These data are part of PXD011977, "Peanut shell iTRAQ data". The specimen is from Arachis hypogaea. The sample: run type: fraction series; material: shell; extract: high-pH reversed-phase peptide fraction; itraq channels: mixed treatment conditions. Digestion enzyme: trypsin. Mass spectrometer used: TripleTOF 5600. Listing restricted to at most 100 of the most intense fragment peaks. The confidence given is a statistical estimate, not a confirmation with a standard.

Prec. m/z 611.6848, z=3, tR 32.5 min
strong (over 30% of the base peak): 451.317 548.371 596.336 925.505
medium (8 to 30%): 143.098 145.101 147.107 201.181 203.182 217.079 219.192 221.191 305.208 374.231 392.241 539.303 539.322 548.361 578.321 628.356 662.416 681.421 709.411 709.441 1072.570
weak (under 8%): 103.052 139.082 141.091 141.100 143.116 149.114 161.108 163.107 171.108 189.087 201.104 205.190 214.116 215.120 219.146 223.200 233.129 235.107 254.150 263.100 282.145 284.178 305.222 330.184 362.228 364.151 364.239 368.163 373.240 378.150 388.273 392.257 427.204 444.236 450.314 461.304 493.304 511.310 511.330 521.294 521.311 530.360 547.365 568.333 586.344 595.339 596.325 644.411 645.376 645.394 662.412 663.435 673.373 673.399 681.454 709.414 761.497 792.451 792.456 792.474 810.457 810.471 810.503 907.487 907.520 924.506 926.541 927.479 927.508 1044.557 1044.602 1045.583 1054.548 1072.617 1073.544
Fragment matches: 364.15 [internal TDF], 392.24 [b1], 451.32 [y1], 511.31 [a2], 521.29 [b2-H2O], 530.36 [y2-H2O], 539.32 [b2], 548.37 [y2], 568.33 [a3], 578.32 [b3-H2O], 596.34 [b3], 645.39 [y3-NH3], 662.41 [y3], 681.42 [a4], 709.41 [b4], 761.50 [y4], 792.46 [b5-H2O], 810.47 [b5], 907.49 [b6-H2O], 925.51 [b6], 1054.55 [b7-H2O], 1072.57 [b7]
Candidates:
  [iTRAQ8plex]-SFGITDFVNPK[iTRAQ8plex] (0.99)
PTMs: an iTRAQ 8-plex tag on the N-terminus and an iTRAQ 8-plex tag on K11
Monoisotopic mass: 1832.0294 Da
Mass error: +1.8 ppm
Intensity explained: 50%
Cleavages seen: 10 of 10
Observed mass: 1832.033 Da